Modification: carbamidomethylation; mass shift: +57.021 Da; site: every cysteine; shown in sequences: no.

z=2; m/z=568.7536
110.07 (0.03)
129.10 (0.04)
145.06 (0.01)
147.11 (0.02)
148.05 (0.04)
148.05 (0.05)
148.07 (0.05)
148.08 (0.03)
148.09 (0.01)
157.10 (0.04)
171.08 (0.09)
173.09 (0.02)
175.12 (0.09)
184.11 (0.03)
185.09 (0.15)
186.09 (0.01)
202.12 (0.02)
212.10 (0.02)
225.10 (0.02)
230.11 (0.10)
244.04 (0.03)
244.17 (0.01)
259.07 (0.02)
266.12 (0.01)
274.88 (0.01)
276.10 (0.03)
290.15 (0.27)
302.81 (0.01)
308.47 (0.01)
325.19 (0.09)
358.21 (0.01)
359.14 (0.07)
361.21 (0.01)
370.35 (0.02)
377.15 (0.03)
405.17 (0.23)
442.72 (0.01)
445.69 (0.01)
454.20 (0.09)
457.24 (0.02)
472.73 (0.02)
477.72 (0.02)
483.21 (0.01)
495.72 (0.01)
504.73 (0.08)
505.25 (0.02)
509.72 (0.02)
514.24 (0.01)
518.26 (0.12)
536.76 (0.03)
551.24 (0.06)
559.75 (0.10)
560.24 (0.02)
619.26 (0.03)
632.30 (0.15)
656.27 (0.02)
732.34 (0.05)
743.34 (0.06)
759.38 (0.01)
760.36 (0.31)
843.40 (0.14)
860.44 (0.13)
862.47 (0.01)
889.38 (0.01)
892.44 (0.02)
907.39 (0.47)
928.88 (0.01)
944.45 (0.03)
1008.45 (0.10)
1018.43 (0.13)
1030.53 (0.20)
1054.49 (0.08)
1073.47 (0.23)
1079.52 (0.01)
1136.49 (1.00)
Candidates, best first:
* QTM(ox)QDLNDR - 0.99
Molecular formula: C43H73N15O19S
Calculated monoisotopic mass: 1135.4928 Da
Error: -0.1 ppm
Protein match: Keratin, type I cytoskeletal 24 (Krt24, A1L317)
Residues: 143-151
Precursor neutral mass: 1135.493 Da
Fragment matches:
907.39	y7
760.36	y6
290.15	y2
632.30	y5
843.40	y7-CH4SO
230.11	b2
559.75	p-H2O^2+
1008.45	y8
175.12	y1
454.20	y7^2+
504.73	y8^2+
359.14	b3-H2O
377.15	b3
536.76	p-CH4SO^2+
202.12	a2
472.73	y8-CH4SO^2+
560.24	p-NH3^2+
212.10	b2-H2O
889.38	y7-H2O
445.69	y7-NH3^2+
495.72	y8-H2O^2+

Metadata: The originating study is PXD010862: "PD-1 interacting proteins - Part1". Species sampled: Mus musculus. Digestion protease: trypsin. Instrument of acquisition: Orbitrap Fusion Lumos. The software merged each recognised isotope cluster into one peak at charge 1.